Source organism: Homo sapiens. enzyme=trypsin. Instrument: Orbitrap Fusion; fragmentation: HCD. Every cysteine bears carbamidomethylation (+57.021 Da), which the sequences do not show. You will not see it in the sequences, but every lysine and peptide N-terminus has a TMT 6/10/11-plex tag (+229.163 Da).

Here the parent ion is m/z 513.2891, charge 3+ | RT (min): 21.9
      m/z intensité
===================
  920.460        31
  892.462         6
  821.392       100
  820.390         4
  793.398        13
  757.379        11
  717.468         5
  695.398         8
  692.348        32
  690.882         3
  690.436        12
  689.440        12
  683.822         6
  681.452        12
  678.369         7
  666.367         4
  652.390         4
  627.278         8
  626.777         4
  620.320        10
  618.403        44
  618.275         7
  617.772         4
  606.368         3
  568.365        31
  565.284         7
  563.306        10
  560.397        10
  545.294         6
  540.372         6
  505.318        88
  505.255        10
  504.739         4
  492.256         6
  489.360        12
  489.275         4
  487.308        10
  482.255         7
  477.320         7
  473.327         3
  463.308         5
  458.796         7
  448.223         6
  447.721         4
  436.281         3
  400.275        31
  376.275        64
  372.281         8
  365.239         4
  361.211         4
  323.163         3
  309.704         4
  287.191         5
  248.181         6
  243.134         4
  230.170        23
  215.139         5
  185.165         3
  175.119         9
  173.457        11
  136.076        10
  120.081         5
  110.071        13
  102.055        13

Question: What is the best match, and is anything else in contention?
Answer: MTTEEVIEK [0.99]

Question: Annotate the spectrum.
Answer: 102.055: immonium E, 215.139: IE-CO internal, 230.170: intact tag, 243.134: IE internal, 309.704: y3++, 361.211: b1+, 376.275: y1+, 487.308: y2-H2O+, 505.318: y2+, 545.294: b3-H2O+, 563.306: b3+, 618.403: y3+, 692.348: b4+, 717.468: y4+, 793.398: a5+, 821.392: b5+, 892.462: a6+, 920.460: b6+
Further peaks fit a co-eluting peptide: GIPALIENDHHMNSIR, charge 4, m/z 512.28; its peaks: 175.119: y1+, 400.275: b2+, 489.275: y4+, 568.365: b4+, 620.320: y5+, 681.452: b5+, 757.379: y6+